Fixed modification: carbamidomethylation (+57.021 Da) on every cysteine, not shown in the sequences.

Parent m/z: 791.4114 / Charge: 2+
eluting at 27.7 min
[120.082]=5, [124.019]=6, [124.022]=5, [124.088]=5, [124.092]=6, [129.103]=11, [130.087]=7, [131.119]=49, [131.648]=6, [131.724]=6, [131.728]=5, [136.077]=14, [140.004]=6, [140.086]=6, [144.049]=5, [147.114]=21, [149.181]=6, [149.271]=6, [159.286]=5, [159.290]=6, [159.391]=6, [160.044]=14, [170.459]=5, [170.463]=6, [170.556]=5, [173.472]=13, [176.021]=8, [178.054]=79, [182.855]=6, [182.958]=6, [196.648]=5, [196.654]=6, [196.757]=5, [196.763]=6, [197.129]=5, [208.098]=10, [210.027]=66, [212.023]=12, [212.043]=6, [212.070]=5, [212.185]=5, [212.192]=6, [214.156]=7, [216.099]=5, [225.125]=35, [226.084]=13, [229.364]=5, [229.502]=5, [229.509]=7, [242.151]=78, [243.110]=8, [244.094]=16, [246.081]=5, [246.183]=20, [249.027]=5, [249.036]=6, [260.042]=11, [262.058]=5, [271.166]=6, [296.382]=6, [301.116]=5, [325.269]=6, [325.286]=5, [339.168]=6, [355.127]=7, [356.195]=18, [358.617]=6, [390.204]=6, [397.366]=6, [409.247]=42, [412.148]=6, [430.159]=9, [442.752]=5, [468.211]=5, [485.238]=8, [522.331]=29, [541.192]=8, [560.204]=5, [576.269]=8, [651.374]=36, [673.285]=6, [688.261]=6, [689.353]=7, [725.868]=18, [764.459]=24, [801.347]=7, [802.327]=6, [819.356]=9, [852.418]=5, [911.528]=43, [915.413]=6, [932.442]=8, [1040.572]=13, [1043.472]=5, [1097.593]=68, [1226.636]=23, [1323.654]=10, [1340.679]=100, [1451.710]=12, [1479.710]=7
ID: LQNEGEFIEIYVK
Certainty: almost certain
Modified residues: none | Elemental formula: C73H112N16O23 | Intensity explained: 55% | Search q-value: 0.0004 | Source protein: Adenylyl-sulfate kinase (cysC, Q1PYG3) | Residues: 122-134 | Observed mass: 1580.808 Da | Order not fixed by the main ion series: L1-Q2
Annotation: 120.082 (immonium F), 129.103 (y1-H2O), 130.087 (y1-NH3), 136.077 (immonium Y), 147.114 (y1), 214.156 (a2), 216.099 (internal-NE-CO), 225.125 (b2-NH3), 226.084 (internal-NE-H2O), 242.151 (b2), 243.110 (internal-QN), 244.094 (internal-NE), 246.183 (y2), 301.116 (internal-NEG), 339.168 (b3-NH3), 356.195 (b3), 390.204 (internal-EFI), 409.247 (y3), 430.159 (internal-NEGE), 468.211 (b4-NH3), 485.238 (b4), 522.331 (y4), 651.374 (y5), 725.868 (y12-H2O(2+)), 764.459 (y6), 801.347 (b7-NH3), 911.528 (y7), 1040.572 (y8), 1043.472 (b9-NH3), 1097.593 (y9), 1226.636 (y10), 1323.654 (y11-NH3), 1340.679 (y11), 1451.710 (y12-NH3)

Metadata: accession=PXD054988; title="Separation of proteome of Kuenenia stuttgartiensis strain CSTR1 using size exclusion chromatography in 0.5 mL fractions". Derived from Candidatus Kuenenia stuttgartensis. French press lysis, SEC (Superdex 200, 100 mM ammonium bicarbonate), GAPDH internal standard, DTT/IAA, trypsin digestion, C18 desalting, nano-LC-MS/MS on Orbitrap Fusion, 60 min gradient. Experimental condition: run type: fraction series; strain: CSTR1; material: cell extract; extract: size exclusion fraction F18 (0.5 mL); fraction: F18. Proteins were proteolysed with trypsin. Measured on Orbitrap Fusion (HCD).